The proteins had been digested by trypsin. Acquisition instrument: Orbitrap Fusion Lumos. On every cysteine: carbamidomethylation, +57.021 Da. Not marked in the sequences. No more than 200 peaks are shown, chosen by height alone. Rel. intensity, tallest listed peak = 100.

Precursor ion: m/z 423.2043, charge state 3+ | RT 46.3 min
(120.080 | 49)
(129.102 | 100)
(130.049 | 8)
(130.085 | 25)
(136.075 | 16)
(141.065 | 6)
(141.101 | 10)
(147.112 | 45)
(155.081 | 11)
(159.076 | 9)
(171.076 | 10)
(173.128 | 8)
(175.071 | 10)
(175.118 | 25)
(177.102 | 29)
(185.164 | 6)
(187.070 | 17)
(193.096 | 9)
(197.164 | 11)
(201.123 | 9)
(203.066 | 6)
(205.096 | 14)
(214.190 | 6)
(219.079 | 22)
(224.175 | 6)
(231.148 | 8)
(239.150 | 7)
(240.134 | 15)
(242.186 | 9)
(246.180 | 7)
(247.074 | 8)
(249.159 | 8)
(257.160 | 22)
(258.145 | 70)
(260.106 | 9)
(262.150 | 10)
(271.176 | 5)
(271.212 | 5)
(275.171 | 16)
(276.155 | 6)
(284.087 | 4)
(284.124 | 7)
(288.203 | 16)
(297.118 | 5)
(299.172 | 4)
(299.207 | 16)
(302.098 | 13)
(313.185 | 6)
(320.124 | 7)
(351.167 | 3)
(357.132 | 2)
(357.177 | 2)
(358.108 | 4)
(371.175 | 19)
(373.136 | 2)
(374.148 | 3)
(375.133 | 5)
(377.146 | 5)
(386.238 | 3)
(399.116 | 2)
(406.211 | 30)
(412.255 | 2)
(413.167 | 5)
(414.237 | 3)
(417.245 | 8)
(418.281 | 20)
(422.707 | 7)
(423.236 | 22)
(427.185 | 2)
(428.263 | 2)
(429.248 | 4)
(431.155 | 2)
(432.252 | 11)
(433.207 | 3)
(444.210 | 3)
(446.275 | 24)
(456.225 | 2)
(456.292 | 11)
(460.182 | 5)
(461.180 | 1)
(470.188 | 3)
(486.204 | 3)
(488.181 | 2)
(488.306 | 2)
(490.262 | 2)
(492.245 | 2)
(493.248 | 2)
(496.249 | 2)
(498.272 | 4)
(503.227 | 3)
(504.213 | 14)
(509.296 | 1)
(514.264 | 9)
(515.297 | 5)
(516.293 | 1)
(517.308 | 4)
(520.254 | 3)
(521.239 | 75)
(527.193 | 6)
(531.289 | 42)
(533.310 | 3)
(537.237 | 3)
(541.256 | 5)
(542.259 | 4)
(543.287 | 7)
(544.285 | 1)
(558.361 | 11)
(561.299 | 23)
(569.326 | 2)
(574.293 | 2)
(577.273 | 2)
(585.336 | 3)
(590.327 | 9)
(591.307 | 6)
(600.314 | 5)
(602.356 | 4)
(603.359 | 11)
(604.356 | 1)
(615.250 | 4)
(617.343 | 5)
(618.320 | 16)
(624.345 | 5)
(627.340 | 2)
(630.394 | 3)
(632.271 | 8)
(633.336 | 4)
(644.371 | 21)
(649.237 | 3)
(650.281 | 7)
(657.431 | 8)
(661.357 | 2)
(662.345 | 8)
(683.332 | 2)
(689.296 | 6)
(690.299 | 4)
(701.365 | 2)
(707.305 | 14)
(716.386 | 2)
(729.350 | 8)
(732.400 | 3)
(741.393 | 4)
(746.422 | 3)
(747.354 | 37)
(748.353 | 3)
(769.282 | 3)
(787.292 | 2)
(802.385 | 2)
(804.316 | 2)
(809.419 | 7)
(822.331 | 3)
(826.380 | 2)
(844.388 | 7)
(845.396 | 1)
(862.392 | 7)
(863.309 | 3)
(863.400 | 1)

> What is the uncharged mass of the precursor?
Neutral mass: 1266.591 Da; formula: (m/z − 1.00728) × 3.

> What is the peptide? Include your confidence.
KIGFDGEDMQK
Assignment confidence: confident
Runners-up: -

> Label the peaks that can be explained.
imm F: 120.080
y1-H2O: 129.102
y1-NH3: 130.085
b3-H2O++: 141.101
y1: 147.112
int GE-CO: 159.076
int GF-CO: 177.102
int GE: 187.070
int GF: 205.096
a2: 214.190
int DM-CO: 219.079
b2-H2O: 224.175
b2: 242.186
int DM: 247.074
y2-H2O: 257.160
y2-NH3: 258.145
int MQ: 260.106
a3: 271.212
y2: 275.171
int DGE-H2O: 284.087
b3: 299.207
int DGE: 302.098
int GFD: 320.124
int DMQ: 375.133
int GFDG: 377.146
y3: 406.211
a4: 418.281
b4-H2O: 428.263
b4-NH3: 429.248
int IGFD: 433.207
b4: 446.275
y4-H2O: 503.227
y4-NH3: 504.213
y4: 521.239
a5: 533.310
b5-H2O: 543.287
b5: 561.299
a6: 590.327
b6-H2O: 600.314
b6: 618.320
y5-H2O: 632.271
y5: 650.281
y6-H2O: 689.296
y6-H2O M+1: 690.299
y6: 707.305
b7-H2O: 729.350
b7: 747.354
b7 M+1: 748.353
y7-H2O: 804.316
y7: 822.331
b8-H2O: 844.388
b8-H2O M+1: 845.396
b8: 862.392
b8 M+1: 863.400

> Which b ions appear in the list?
b2, b3, b4, b5, b6, b7 and b8.

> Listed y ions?
y1, y2, y3, y4, y5, y6 and y7.

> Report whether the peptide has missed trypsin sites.
missed=1; after K1.

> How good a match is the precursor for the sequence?
Error in ppm: -0.3 (calculated m/z 423.2044).